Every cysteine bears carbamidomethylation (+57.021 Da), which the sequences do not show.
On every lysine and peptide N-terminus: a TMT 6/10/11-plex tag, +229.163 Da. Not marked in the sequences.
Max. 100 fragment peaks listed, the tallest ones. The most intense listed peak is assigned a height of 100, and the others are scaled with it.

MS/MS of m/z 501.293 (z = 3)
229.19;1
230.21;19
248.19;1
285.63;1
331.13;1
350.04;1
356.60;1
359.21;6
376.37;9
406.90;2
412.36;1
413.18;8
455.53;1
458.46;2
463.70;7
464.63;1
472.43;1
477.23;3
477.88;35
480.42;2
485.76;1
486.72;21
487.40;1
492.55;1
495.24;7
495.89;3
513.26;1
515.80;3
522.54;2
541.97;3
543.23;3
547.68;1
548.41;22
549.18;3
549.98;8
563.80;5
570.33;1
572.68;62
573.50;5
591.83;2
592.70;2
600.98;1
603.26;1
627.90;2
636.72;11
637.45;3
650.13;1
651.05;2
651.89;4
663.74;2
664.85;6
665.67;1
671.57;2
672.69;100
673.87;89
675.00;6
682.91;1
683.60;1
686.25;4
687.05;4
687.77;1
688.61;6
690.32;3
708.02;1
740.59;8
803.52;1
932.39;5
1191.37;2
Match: no peptide assigned

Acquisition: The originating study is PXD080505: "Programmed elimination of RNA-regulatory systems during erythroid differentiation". The study's record names Homo sapiens and Mus musculus. Recorded for this sample: material: sorted blood reticulocytes; method: TMT multiplexed, SPS-MS3 with FAIMS; fraction: BPRP fraction 08. Enzymatic digestion was performed using trypsin. The fragmentation method was CID. Fragment m/z values are accurate only to about 0.5.